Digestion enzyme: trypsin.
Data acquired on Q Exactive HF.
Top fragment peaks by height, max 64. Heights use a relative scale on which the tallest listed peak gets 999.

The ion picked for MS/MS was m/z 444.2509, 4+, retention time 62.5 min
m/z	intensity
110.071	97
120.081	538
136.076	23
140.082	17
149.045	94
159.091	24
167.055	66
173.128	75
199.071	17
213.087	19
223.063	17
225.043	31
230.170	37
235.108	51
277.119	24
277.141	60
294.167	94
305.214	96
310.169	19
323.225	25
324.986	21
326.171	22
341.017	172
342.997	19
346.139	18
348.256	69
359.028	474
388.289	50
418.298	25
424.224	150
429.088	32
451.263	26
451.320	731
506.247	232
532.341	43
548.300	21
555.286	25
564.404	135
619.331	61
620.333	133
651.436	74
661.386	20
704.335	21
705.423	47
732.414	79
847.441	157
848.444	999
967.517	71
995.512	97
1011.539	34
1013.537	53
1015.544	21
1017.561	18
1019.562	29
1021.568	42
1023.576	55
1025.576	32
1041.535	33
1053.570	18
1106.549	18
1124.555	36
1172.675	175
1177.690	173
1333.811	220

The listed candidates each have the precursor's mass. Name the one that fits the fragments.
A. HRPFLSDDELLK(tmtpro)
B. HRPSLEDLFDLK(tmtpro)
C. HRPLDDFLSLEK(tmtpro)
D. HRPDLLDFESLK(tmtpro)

D fits best.

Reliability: 99%
Identified fragments:
110.07	imm H
120.08	imm F
277.14	b2-NH3
294.17	b2
305.21	cleaved tag
310.17	b5++
326.17	PDL internal
424.22	b7++
451.32	y1
506.25	b4
564.40	y2
619.33	b5
651.44	y3
732.41	b6
847.44	b7